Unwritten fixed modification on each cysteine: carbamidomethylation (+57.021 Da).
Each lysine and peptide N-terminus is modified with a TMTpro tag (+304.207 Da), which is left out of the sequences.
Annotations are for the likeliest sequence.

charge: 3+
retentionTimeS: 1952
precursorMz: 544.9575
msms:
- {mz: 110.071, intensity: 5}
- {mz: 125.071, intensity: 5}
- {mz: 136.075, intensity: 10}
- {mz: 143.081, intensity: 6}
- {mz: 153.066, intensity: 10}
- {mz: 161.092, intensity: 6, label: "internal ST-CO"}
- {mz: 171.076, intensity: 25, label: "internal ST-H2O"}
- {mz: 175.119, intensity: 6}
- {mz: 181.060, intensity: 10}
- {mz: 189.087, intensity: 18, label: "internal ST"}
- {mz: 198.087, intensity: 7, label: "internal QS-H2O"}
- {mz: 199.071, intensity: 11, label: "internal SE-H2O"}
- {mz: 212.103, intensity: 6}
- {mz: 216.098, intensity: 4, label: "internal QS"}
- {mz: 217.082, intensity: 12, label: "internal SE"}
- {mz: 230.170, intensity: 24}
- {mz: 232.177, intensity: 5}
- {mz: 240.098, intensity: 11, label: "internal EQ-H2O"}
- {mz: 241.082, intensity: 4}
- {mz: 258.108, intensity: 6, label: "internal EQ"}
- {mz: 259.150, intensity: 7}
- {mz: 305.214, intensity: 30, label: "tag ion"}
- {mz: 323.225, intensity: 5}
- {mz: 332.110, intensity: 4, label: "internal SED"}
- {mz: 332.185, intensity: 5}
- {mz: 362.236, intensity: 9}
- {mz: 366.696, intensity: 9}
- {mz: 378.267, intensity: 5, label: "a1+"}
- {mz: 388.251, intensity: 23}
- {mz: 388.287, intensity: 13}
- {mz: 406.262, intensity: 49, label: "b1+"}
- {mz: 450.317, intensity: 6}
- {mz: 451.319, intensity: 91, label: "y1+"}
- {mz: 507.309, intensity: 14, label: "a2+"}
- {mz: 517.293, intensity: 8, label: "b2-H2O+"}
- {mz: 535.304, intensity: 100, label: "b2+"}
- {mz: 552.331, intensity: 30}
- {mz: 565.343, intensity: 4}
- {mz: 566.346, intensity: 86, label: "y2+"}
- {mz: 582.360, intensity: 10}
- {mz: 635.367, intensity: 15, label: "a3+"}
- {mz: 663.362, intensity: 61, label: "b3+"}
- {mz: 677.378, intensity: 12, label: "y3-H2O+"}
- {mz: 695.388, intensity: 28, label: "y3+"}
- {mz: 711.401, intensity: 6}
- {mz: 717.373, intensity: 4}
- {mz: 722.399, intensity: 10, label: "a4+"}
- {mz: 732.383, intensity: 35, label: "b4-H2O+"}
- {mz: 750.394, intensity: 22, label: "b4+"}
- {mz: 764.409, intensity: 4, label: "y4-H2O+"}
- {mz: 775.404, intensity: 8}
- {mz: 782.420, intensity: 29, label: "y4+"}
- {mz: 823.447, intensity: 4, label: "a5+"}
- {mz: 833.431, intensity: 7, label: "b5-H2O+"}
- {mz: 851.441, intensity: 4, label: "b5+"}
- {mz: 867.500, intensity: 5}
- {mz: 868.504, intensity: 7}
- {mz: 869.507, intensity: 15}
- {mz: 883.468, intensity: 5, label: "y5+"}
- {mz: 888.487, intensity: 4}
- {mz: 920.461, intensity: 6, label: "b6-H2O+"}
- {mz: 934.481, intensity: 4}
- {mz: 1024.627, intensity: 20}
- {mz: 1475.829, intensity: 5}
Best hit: TEQSTSEDK (confident, 99%)
Modified residues: only the fixed ones; Theoretical neutral mass: 1631.8499 Da; Error: +0.4 ppm; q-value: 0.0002; Protein: STE20-like serine/threonine-protein kinase (Slk, O54988); Position in protein: 367-375; Taxon: Mus musculus

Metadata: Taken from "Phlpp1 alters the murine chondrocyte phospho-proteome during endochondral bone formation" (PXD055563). The specimen is from Mus musculus. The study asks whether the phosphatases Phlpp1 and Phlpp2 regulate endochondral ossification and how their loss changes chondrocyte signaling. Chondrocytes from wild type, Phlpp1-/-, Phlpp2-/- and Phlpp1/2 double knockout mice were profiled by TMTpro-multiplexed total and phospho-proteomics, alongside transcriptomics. Protein digestion was performed with trypsin. Which instrument? Orbitrap Fusion Lumos.